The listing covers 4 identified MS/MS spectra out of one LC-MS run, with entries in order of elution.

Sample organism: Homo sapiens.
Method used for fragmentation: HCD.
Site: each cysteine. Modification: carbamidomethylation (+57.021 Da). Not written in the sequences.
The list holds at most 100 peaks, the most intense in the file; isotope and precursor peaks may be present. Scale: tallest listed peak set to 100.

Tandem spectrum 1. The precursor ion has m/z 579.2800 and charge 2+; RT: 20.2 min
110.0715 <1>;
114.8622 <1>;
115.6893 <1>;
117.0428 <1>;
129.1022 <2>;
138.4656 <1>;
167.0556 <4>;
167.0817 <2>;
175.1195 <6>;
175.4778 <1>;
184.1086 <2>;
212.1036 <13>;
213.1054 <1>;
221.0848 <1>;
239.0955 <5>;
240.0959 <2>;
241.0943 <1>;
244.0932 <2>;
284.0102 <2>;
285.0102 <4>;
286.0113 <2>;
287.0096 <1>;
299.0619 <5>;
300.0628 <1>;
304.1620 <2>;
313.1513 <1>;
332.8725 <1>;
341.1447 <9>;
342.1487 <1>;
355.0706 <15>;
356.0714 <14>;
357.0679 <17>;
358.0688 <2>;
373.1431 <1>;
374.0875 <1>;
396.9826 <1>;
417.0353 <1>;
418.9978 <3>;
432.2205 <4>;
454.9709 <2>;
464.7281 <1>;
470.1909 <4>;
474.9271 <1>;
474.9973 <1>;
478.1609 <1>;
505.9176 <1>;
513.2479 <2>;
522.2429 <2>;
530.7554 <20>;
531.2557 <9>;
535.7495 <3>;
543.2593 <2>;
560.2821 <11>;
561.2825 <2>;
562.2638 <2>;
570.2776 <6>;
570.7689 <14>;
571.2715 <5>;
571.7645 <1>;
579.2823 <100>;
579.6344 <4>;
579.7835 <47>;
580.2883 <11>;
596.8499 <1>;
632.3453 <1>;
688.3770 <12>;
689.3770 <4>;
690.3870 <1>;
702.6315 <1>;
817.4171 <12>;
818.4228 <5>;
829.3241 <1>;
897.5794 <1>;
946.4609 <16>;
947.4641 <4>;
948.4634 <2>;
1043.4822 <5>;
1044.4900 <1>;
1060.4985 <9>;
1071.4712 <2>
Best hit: PNEEKQQER
ID confidence: 0.90
Next best: none
PTMs: none
Matched intensity: 74%
Neutral mass: 1156.545 Da
Assigned peaks:
ion	m/z
y1+	175.1195
a2+	184.1086
b2+	212.1036
b2+ iso1	213.1054
int NE	244.0932
y2+	304.1620
a3+	313.1513
b3+	341.1447
b3+ iso1	342.1487
y3+	432.2205
y7-H2O++	464.7281
b4+	470.1909
y8-NH3++	522.2429
y8++	530.7554
y8++ iso1	531.2557
y4+	560.2821
y4+ iso1	561.2825
p-H2O++	570.2776
p-NH3++	570.7689
p-NH3++ iso1	571.2715
p++	579.2823
p++ iso1	579.7835
p++ iso2	580.2883
y5+	688.3770
y5+ iso1	689.3770
y6+	817.4171
y6+ iso1	818.4228
y7+	946.4609
y7+ iso1	947.4641
y7+ iso2	948.4634
y8-NH3+	1043.4822
y8-NH3+ iso1	1044.4900
y8+	1060.4985

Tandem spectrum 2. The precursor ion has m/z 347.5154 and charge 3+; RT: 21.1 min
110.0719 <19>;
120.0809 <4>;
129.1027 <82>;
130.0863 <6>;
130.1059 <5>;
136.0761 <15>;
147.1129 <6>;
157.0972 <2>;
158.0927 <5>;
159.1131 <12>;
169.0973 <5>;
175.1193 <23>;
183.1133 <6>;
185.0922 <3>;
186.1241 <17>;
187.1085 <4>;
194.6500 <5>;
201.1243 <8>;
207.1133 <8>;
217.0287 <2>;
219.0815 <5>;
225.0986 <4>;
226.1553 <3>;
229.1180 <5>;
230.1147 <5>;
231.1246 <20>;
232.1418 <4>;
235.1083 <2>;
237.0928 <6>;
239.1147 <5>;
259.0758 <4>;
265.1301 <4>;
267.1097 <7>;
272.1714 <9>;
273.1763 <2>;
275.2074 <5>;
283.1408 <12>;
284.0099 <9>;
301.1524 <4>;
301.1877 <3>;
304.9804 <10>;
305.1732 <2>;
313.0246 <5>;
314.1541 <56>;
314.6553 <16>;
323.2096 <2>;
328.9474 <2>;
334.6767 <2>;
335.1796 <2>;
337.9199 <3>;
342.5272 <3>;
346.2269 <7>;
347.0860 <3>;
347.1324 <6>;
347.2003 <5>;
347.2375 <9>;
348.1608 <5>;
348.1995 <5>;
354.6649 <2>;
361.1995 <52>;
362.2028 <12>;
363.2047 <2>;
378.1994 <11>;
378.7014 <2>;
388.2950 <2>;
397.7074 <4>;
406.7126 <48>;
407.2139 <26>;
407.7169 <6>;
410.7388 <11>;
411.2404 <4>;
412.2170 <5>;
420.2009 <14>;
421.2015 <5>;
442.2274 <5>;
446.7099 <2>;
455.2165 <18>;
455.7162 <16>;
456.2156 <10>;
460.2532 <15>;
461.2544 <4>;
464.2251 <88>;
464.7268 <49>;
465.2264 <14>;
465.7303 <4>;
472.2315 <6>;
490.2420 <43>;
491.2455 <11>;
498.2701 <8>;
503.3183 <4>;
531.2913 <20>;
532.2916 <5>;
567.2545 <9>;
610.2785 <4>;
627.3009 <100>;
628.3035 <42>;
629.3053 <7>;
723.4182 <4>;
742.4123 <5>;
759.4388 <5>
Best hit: IDGKHEWR
ID confidence: 0.99
Next best: none
PTMs: none
Matched intensity: 62%
Neutral mass: 1039.524 Da
Assigned peaks:
ion	m/z
imm H	110.0719
y1-NH3+	158.0927
y1+	175.1193
int GK	186.1241
a2+	201.1243
b2+	229.1180
int HE-CO	239.1147
int HE	267.1097
int DGK	301.1524
y4++	314.1541
y4++ iso1	314.6553
y2+	361.1995
y2+ iso1	362.2028
y2+ iso2	363.2047
y5++	378.1994
y5++ iso1	378.7014
y6-H2O++	397.7074
y6++	406.7126
y6++ iso1	407.2139
y6++ iso2	407.7169
y7-H2O++	455.2165
y7-H2O++ iso1	455.7162
y7-H2O++ iso2	456.2156
y7++	464.2251
y7++ iso1	464.7268
y7++ iso2	465.2264
y7++ iso3	465.7303
y3-H2O+	472.2315
y3+	490.2420
y3+ iso1	491.2455
y4-NH3+	610.2785
y4+	627.3009
y4+ iso1	628.3035
y4+ iso2	629.3053

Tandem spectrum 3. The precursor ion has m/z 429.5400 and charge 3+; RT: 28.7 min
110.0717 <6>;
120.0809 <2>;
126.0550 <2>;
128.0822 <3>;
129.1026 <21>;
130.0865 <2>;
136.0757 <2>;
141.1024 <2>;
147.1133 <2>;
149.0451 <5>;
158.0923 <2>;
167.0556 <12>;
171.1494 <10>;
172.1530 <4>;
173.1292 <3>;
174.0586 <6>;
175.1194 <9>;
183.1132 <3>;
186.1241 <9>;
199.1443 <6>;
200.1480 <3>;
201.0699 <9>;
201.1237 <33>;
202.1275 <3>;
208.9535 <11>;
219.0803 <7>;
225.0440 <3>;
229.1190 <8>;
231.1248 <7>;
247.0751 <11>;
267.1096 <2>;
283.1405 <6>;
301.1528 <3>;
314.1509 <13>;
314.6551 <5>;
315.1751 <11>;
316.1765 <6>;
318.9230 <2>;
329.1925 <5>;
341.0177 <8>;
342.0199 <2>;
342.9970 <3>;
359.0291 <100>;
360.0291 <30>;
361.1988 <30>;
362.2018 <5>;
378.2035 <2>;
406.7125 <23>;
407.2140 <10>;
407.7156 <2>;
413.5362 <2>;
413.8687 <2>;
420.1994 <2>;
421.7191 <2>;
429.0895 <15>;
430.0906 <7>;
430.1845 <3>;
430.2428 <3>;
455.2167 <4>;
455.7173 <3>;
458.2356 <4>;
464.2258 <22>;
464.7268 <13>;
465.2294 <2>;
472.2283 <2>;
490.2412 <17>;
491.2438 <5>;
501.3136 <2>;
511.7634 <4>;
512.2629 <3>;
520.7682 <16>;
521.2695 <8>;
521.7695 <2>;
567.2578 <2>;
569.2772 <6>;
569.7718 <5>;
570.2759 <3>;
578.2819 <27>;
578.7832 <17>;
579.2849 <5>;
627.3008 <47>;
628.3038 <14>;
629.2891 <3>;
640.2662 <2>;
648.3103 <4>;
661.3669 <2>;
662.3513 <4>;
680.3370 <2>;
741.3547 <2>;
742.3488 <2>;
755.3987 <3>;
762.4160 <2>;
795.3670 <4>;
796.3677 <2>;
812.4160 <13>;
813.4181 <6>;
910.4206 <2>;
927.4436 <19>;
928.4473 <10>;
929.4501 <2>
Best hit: MDIDGKHEWR
ID confidence: 0.99
Next best: none
PTMs: none
Matched intensity: 56%
Neutral mass: 1285.598 Da
Assigned peaks:
ion	m/z
imm H	110.0717
y1-NH3+	158.0923
y1+	175.1194
int GK	186.1241
int DI-CO	201.1237
int DI-CO iso1	202.1275
a2+	219.0803
int DI	229.1190
b2+	247.0751
int HE	267.1096
int DGK	301.1528
y4++	314.1509
y4++ iso1	314.6551
y2+	361.1988
y2+ iso1	362.2018
y5++	378.2035
y6++	406.7125
y6++ iso1	407.2140
y6++ iso2	407.7156
y7-H2O++	455.2167
y7-H2O++ iso1	455.7173
y7++	464.2258
y7++ iso1	464.7268
y7++ iso2	465.2294
y3-H2O+	472.2283
y3+	490.2412
y3+ iso1	491.2438
y8-H2O++	511.7634
y8-H2O++ iso1	512.2629
y8++	520.7682
y8++ iso1	521.2695
y8++ iso2	521.7695
y9-H2O++	569.2772
y9-NH3++	569.7718
y9-NH3++ iso1	570.2759
y9++	578.2819
y9++ iso1	578.7832
y9++ iso2	579.2849
y4+	627.3008
y4+ iso1	628.3038
y5+	755.3987
y6+	812.4160
y6+ iso1	813.4181
y7-NH3+	910.4206
y7+	927.4436
y7+ iso1	928.4473
y7+ iso2	929.4501

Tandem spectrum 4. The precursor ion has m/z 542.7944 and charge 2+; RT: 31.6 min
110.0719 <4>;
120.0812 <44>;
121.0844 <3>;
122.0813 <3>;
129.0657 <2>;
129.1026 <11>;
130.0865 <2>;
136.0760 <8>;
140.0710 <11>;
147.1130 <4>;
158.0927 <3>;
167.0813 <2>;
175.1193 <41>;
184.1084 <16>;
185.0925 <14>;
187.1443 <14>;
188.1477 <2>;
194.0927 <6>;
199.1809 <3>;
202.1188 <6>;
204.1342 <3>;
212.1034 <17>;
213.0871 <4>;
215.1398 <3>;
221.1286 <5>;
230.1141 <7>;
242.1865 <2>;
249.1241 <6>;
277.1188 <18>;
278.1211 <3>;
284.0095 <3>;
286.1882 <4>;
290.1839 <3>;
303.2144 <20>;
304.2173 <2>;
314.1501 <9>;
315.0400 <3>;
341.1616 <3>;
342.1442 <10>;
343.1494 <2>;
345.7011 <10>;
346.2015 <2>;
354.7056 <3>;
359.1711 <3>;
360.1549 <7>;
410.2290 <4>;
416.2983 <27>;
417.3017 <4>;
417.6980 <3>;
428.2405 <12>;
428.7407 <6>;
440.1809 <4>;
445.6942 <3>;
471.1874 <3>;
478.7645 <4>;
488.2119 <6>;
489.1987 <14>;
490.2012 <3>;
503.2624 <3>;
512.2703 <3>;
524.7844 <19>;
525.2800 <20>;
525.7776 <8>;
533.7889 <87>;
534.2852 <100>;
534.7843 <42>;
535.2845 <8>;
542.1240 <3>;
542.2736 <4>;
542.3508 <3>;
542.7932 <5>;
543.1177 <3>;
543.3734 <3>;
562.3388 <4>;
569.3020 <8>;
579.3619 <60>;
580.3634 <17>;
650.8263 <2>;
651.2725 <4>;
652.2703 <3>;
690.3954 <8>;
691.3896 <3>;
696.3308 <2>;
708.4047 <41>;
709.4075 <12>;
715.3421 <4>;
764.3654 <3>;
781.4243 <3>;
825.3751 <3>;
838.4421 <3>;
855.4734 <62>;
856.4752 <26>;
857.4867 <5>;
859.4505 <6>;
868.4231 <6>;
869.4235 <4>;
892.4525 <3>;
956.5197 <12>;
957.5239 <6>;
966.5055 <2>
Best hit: QTFEYLKR
ID confidence: 0.99
Next best: none
PTMs: none
Matched intensity: 76%
Neutral mass: 1083.574 Da
Assigned peaks:
ion	m/z
imm F	120.0812
imm F iso1	121.0844
imm Y	136.0760
y1-NH3+	158.0927
y1+	175.1193
a2+	202.1188
b2-H2O+	212.1034
b2-NH3+	213.0871
int TF-CO	221.1286
b2+	230.1141
int LK	242.1865
int TF	249.1241
int FE	277.1188
int FE iso1	278.1211
y2-NH3+	286.1882
y4++	290.1839
y2+	303.2144
y2+ iso1	304.2173
y5-H2O++	345.7011
y5-H2O++ iso1	346.2015
y5++	354.7056
b3-H2O+	359.1711
b3-NH3+	360.1549
y3+	416.2983
y3+ iso1	417.3017
y6++	428.2405
y6++ iso1	428.7407
int FEY	440.1809
y7++	478.7645
b4-H2O+	488.2119
b4-NH3+	489.1987
b4-NH3+ iso1	490.2012
p-H2O++	533.7889
p-NH3++	534.2852
p-NH3++ iso1	534.7843
p-NH3++ iso2	535.2845
p++	542.7932
y4-NH3+	562.3388
y4+	579.3619
y4+ iso1	580.3634
b5-H2O+	651.2725
b5-H2O+ iso1	652.2703
y5-H2O+	690.3954
y5+	708.4047
y5+ iso1	709.4075
b6-H2O+	764.3654
y6-NH3+	838.4421
y6+	855.4734
y6+ iso1	856.4752
b7-H2O+	892.4525
y7+	956.5197
y7+ iso1	957.5239